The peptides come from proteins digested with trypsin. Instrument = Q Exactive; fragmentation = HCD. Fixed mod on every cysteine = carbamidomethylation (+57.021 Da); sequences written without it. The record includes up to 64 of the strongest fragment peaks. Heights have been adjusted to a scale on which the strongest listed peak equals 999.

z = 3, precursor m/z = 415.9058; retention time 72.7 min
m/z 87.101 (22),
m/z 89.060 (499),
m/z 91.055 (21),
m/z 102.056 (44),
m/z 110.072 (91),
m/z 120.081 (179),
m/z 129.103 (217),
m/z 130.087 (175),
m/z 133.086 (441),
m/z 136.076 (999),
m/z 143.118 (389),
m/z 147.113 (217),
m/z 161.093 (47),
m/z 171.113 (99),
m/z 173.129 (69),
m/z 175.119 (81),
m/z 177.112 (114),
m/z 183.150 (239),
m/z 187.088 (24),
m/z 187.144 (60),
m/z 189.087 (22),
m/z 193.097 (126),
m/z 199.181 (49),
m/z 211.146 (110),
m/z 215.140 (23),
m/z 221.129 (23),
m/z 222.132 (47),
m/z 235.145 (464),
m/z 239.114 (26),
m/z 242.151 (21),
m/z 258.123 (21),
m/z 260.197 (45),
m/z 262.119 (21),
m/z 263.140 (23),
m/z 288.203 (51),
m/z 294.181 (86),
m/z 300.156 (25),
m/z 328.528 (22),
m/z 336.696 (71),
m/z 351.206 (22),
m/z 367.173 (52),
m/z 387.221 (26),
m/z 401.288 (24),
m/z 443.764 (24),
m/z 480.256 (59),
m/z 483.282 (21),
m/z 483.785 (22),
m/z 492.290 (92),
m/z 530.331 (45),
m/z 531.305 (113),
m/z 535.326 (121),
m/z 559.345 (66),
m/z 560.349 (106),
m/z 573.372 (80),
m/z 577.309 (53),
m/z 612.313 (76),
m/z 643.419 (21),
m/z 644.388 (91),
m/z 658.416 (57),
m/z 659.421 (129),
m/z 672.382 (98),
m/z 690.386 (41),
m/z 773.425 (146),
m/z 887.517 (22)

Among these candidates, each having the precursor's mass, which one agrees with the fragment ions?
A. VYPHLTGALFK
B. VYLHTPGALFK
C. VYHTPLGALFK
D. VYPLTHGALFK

Candidate D, VYPLTHGALFK.

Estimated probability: 99%
Marked peaks: 110.072 = imm H, 120.081 = imm F, 129.103 = y1-H2O, 130.087 = y1-NH3, 136.076 = imm Y, 147.113 = y1, 183.150 = PL-CO internal, 187.144 = LT-CO internal, 211.146 = PL internal, 215.140 = LT internal, 235.145 = a2, 239.114 = TH internal, 242.151 = GAL internal, 263.140 = b2, 294.181 = y2, 328.528 = y9(3+), 336.696 = y6(2+), 367.173 = THGA internal, 387.221 = y7(2+), 443.764 = y8(2+), 483.282 = y9-H2O(2+), 483.785 = y9-H2O(2+) M+1, 492.290 = y9(2+), 535.326 = y5, 577.309 = PLTHGA internal, 672.382 = y6, 773.425 = y7